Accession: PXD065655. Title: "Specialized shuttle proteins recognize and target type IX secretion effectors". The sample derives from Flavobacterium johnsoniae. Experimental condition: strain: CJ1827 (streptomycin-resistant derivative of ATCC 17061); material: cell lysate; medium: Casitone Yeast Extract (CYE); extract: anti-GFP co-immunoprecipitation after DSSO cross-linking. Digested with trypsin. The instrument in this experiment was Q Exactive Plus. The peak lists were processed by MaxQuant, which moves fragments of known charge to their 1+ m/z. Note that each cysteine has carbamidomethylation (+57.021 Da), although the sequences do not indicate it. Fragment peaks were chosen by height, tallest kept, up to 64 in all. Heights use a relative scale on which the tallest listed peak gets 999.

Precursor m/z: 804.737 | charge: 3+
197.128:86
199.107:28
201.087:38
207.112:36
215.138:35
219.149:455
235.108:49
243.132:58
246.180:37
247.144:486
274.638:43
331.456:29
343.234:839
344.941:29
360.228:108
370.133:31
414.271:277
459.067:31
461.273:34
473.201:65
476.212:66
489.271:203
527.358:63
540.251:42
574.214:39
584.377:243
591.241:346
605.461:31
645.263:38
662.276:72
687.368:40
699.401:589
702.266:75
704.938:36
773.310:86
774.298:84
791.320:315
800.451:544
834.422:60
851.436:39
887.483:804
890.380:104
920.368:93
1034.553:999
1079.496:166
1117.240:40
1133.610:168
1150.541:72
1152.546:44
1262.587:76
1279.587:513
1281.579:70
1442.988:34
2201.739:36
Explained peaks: 1034.553 -> y10, 343.234 -> y3, 887.483 -> y9, 699.401 -> y7, 800.451 -> y8, 1279.587 -> b11, 247.144 -> b2, 219.149 -> a2, 591.241 -> internal PTYND, 414.271 -> y4, 584.377 -> y6, 489.271 -> b4, 1133.610 -> y11, 1079.496 -> b9, 360.228 -> b3, 197.128 -> internal PV, 662.276 -> internal PTYNDA, 1150.541 -> b10, 476.212 -> internal PTYN, 527.358 -> y5, 243.132 -> internal IE, 235.108 -> internal FS, 687.368 -> b6, 201.087 -> internal AE, 246.180 -> y2, 207.112 -> internal FS-CO, 215.138 -> internal IE-CO, 461.273 -> a4, 199.107 -> internal PT
Sequence: FVIEPTYNDAEVFSTN[Deamidated]GLAPVK [high, 99%]
Bond coverage: 16 of 21
Taxon: Flavobacterium johnsoniae
Precursor neutral mass: 2411.189 Da
Stretches of unproven order: F1-V2, P5-T6, Y7-D9, V21-K22